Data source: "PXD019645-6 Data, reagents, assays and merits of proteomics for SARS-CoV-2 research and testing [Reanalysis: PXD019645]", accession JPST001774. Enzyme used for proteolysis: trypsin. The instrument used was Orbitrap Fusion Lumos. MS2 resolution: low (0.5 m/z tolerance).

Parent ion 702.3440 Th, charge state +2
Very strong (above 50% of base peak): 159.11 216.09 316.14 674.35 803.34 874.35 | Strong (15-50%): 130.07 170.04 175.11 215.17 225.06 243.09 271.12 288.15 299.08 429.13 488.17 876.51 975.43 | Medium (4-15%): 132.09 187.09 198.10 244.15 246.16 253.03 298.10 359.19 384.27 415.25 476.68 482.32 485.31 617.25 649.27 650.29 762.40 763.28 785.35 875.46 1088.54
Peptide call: WELTAEGEEIAR
Chance of being right: 0.99
Modified residues: none | Formula: C61H94N16O22 | Calculated mass: 1402.6729 Da | Precursor error: +0.4 ppm | Intensity explained: 54% | Bond coverage: 9 of 11 | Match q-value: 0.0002 | Order not shown by the fragments: W1-E2
Annotation: 175.11 (y1), 246.16 (y2), 359.19 (y3), 617.25 (y5), 674.35 (y6), 803.34 (y7), 874.35 (y8), 975.43 (y9), 1088.54 (y10), 316.14 (b2), 429.13 (b3), 785.35 (y7-H2O), 298.10 (b2-H2O), 288.15 (a2), 488.17 (y4 or y9 2+), 875.46 (y8 13C)